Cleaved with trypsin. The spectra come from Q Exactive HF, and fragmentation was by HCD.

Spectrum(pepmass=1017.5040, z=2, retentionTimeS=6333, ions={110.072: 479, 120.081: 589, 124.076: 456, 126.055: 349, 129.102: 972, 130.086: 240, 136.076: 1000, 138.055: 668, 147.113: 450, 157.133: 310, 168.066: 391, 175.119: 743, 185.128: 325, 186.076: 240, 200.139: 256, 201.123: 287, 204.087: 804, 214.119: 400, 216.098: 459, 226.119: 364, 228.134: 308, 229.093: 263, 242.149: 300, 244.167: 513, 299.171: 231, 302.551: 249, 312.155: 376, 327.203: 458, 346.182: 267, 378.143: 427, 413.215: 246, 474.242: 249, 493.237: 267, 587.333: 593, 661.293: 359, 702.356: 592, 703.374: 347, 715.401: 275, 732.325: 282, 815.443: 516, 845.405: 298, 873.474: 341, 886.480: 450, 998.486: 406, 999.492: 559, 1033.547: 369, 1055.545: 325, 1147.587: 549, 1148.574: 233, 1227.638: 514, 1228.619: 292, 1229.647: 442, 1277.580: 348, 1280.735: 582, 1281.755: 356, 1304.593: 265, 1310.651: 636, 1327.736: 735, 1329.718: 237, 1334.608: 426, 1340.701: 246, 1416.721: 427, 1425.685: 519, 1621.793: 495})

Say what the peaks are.
175.119 → y1
346.182 → y3
474.242 → y4
587.333 → y5
702.356 → y6
815.443 → y7
886.480 → y8
1033.547 → y9
1147.587 → y10
1310.651 → y11
1425.685 → y12
1621.793 → y14
185.128 → b2
299.171 → b3
413.215 → b4
493.237 → b5-NH3
157.133 → a2
312.155 → int(PVD)
120.081 → immonium F
136.076 → immonium Y

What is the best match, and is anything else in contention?
AINNPVDYNFAIDLQGNR (prob. 99%)

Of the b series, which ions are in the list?
b2, b3 and b4.